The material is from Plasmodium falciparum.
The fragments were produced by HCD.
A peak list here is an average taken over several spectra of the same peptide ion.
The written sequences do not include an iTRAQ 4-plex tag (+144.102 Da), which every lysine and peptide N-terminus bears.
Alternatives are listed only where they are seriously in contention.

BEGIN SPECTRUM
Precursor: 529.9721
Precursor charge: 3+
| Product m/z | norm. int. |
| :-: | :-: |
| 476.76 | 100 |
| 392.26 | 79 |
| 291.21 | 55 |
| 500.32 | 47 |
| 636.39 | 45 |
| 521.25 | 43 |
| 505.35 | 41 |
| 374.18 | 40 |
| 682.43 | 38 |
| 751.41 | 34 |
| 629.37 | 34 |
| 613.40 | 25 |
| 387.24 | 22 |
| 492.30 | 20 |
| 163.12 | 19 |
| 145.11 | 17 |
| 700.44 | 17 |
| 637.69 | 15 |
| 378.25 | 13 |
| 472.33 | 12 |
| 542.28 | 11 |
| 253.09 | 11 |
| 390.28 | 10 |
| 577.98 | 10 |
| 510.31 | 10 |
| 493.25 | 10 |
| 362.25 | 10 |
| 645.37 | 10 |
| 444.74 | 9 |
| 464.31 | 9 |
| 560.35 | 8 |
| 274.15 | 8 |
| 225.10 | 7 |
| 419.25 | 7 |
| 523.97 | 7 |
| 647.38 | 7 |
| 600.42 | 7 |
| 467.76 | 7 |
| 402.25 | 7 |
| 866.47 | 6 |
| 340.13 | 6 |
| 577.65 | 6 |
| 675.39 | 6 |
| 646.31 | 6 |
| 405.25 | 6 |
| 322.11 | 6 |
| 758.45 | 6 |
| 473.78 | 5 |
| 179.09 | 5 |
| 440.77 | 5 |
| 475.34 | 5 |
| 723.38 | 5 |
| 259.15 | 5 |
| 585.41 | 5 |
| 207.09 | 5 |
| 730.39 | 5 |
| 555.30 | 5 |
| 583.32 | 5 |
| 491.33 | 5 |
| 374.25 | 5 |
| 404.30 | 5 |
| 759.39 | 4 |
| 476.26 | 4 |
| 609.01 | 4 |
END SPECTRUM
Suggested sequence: ELLLSHDMITK
Confidence: confident, 99%
Other possibilities: none
Mods: only the fixed ones
Bond coverage: 10 of 10
Order taken from the database: none
Annotated peaks: 145.11: whole tag | 207.09: internal SH-18 | 225.10: internal SH | 253.09: internal HD | 274.15: b1 | 291.21: y1 | 322.11: internal SHD-18 | 340.13: internal SHD | 374.25: y2-18 | 387.24: b2 | 392.26: y2 | 419.25: b6^2+ | 444.74: y6^2+ | 467.76: b7-18^2+ | 472.33: a3 | 476.76: b7^2+ | 500.32: b3 | 505.35: y3 | 523.97: precursor-18^3+ | 542.28: b8^2+ | 585.41: a4 | 613.40: b4 | 636.39: y4 | 682.43: b5-18 | 700.44: b5 | 751.41: y5